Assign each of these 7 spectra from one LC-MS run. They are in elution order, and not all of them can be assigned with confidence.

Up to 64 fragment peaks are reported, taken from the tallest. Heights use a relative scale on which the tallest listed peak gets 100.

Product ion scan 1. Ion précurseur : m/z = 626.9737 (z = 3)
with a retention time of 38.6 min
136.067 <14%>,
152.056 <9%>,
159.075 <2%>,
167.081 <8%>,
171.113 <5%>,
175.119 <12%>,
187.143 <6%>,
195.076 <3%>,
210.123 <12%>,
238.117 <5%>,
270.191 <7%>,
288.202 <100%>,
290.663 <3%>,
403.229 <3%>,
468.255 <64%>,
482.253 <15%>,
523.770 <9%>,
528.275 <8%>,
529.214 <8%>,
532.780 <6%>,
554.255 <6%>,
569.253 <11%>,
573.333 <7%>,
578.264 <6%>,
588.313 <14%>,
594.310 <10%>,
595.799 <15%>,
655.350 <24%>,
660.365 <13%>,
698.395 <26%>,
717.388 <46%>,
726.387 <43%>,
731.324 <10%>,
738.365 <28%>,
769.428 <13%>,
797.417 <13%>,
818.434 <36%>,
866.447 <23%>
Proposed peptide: RLPSGSGAAS[Phospho]PTGSAVDIR, 99%
Mods: phosphorylation on S10
Calculated mass: 1877.8997 Da
Cleavages seen: 11 of 18
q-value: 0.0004
Observed mass: 1877.899 Da
Specificity: one end was not made by the enzyme
Fragment matches:
- 288.202: y2
- 717.388: y7
- 726.387: b8
- 818.434: y8
- 698.395: a8
- 655.350: b7
- 866.447: b10-H3PO4
- 482.253: b11-H3PO4++
- 797.417: b9
- 660.365: y6
- 769.428: a9
- 175.119: y1
- 594.310: precursor-H3PO4+++
- 528.275: y11-H3PO4++
- 573.333: y5
- 270.191: b2
- 532.780: b12-H3PO4++
- 171.113: internal AV
- 403.229: y3
- 290.663: b6-H2O++
- 159.075: internal TG

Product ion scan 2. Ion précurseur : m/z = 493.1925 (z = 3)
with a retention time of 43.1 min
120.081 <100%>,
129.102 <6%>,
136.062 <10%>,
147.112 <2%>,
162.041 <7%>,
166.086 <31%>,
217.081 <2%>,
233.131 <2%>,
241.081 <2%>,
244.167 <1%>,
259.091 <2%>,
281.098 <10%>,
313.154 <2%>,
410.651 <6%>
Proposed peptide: KS[Phospho]HSANDSEEFF, 35% / KSHS[Phospho]ANDSEEFF, 25% / KSHSANDS[Phospho]EEFF, 10%
Localization is not certain.
Observed mass: 1476.556 Da
Fragment matches for the first candidate:
- 120.081: immonium F
- 166.086: y1
- 410.651: b7++
- 313.154: y2
- 241.081: internal EE-H2O
- 217.081: b3++
- 259.091: internal EE

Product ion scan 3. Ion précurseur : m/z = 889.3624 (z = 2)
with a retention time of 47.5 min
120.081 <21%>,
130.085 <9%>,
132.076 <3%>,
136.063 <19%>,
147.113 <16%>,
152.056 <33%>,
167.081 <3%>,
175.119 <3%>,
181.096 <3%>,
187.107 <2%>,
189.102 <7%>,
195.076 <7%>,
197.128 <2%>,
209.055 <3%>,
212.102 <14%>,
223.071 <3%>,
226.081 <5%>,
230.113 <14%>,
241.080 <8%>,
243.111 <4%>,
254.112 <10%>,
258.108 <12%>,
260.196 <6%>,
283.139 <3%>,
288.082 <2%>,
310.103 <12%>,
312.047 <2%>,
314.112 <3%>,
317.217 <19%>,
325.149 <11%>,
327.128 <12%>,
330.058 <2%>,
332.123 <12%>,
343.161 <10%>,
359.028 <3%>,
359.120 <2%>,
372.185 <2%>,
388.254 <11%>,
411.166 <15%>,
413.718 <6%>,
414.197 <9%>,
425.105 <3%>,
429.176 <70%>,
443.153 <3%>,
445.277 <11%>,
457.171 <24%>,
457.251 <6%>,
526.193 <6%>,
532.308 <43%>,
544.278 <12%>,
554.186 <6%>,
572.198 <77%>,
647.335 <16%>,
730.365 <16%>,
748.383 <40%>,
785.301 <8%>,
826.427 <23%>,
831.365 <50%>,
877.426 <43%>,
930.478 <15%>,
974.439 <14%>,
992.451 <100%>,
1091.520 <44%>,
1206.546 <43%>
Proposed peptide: QES[Phospho]FDVDETDSGAGLK, 99%
Mods: phosphorylation on S3
Calculated mass: 1776.7091 Da
Cleavages seen: 14 of 15
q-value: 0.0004
Observed mass: 1776.710 Da
Specificity: one end was not made by the enzyme
Fragment matches:
- 992.451: y10
- 1091.520: y11
- 532.308: y6
- 877.426: y9
- 1206.546: y12
- 748.383: y8
- 120.081: immonium F
- 317.217: y3
- 147.113: y1
- 647.335: y7
- 730.365: y8-H2O
- 974.439: y10-H2O
- 230.113: a2
- 258.108: b2
- 327.128: b3-H3PO4
- 445.277: y5
- 388.254: y4
- 130.085: y1-NH3
- 241.080: b2-NH3
- 260.196: y2
- 425.105: b3

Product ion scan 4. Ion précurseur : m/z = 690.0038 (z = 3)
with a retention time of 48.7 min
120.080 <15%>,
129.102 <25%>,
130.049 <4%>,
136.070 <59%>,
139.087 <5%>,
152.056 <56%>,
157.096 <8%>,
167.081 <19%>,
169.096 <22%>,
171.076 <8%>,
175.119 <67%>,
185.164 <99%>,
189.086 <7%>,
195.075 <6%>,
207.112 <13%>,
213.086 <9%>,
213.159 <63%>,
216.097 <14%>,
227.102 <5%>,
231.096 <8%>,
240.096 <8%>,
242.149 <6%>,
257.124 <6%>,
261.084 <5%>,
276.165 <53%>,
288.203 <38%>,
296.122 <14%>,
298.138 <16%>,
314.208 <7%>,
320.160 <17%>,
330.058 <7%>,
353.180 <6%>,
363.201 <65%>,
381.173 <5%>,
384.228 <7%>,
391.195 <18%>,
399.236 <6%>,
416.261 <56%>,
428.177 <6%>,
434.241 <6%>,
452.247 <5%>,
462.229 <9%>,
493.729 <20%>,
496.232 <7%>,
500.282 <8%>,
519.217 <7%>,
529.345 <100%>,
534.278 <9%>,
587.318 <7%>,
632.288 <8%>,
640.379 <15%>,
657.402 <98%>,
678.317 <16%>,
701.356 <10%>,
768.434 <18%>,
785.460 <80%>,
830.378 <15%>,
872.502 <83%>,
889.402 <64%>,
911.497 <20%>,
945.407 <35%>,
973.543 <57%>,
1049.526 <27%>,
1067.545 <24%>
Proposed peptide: VLTSS[Phospho]PEATETSQQLQLR, 65% / VLTS[Phospho]SPEATETSQQLQLR, 15% / VLTSSPEAT[Phospho]ETSQQLQLR, 15%
Localization is not certain.
Observed mass: 2066.990 Da
Fragment matches for the first candidate:
- 529.345: y4
- 185.164: a2
- 657.402: y5
- 785.460: y6
- 175.119: y1
- 213.159: b2
- 973.543: y8
- 416.261: y3
- 288.203: y2
- 768.434: y6-NH3
- 298.138: internal PEA
- 640.379: y5-NH3
- 216.097: internal SQ
- 213.086: internal TE-H2O
- 231.096: internal TE
- 171.076: internal TS-H2O
- 314.208: b3
- 189.086: internal TS
- 242.149: internal QL
- 399.236: y3-NH3
- 257.124: internal QQ
- 227.102: internal PE

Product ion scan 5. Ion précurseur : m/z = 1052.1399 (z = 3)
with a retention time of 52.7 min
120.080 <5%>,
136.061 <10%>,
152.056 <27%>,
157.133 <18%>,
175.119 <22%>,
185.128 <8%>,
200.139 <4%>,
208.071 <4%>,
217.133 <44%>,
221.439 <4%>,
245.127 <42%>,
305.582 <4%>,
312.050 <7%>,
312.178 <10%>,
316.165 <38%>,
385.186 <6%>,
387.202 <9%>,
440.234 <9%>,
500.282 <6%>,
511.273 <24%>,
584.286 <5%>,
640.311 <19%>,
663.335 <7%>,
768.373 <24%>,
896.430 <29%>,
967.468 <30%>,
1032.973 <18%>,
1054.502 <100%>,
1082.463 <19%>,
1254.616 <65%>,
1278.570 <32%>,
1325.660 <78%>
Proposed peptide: ALPFASTSSEGSNS[Phospho]ADNIASLSAQQEAQHR, 40% / ALPFASTSSEGS[Phospho]NSADNIASLSAQQEAQHR, 35% / ALPFASTSS[Phospho]EGSNSADNIASLSAQQEAQHR, 5% / ALPFASTS[Phospho]SEGSNSADNIASLSAQQEAQHR, 5%
Localization is not certain.
Observed mass: 3153.398 Da
Fragment matches for the first candidate:
- 1054.502: y9
- 1325.660: y12
- 1254.616: y11
- 217.133: internal PF-CO
- 245.127: internal PF
- 316.165: internal PFA
- 967.468: y8
- 896.430: y7
- 511.273: y4
- 768.373: y6
- 175.119: y1
- 640.311: y5
- 1082.463: y20++
- 157.133: a2
- 312.178: y2
- 440.234: y3
- 185.128: b2
- 663.335: y12++
- 500.282: b5
- 120.080: immonium F

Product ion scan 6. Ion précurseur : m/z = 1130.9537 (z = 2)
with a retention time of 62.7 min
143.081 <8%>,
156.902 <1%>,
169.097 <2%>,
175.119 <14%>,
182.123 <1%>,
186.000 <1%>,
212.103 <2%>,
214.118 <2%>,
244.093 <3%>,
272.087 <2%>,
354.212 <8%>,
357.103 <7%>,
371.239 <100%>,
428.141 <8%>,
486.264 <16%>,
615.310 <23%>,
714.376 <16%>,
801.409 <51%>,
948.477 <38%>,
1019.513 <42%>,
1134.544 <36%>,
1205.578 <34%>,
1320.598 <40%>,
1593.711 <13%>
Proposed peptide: AAAGDS[Phospho]DSWDADAFSVEDPVR, 95%
Mods: phosphorylation on S6
Calculated mass: 2259.8958 Da
Cleavages seen: 14 of 20
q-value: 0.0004
Observed mass: 2259.893 Da
Specificity: one end was not made by the enzyme
Fragment matches:
- 371.239: y3
- 801.409: y7
- 1019.513: y9
- 1320.598: y12
- 948.477: y8
- 1134.544: y10
- 1205.578: y11
- 615.310: y5
- 714.376: y6
- 486.264: y4
- 175.119: y1
- 1593.711: y14
- 143.081: b2
- 354.212: y3-NH3
- 244.093: internal AGD
- 214.118: b3

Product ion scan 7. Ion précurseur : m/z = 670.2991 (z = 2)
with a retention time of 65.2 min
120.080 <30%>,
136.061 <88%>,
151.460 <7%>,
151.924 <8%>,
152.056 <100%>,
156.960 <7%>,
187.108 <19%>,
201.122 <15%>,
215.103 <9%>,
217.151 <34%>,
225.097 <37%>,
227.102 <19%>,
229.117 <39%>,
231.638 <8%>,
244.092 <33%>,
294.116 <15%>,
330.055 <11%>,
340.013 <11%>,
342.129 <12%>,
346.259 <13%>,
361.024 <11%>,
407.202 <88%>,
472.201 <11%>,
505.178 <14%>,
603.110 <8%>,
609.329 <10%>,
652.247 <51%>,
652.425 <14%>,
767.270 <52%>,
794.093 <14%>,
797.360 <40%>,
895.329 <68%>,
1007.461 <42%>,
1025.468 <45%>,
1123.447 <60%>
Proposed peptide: HSS[Phospho]IFDQLDVV, 90% / HS[Phospho]SIFDQLDVV, 10%
Localization is not certain.
Mods: phosphorylation on S3
Calculated mass: 1338.5857 Da
Cleavages seen: 6 of 10
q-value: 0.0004
Observed mass: 1338.584 Da
Specificity: one end was not made by the enzyme
Fragment matches for the first candidate:
- 407.202: b4-H3PO4
- 895.329: b7
- 1123.447: b9
- 767.270: b6
- 652.247: b5
- 1025.468: b9-H3PO4
- 797.360: b7-H3PO4
- 229.117: internal LD
- 225.097: b2
- 217.151: y2
- 244.092: internal DQ
- 120.080: immonium F
- 187.108: internal DV-CO
- 294.116: b3-H3PO4
- 201.122: internal LD-CO
- 505.178: b4
- 472.201: internal DQLD
- 215.103: internal DV

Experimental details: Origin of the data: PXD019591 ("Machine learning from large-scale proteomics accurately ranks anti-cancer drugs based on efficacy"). This sample is of Homo sapiens origin. Recorded for this sample: material: cancer cell line. Peptides were produced with trypsin as the protease. What were the spectra measured on? Q Exactive Plus.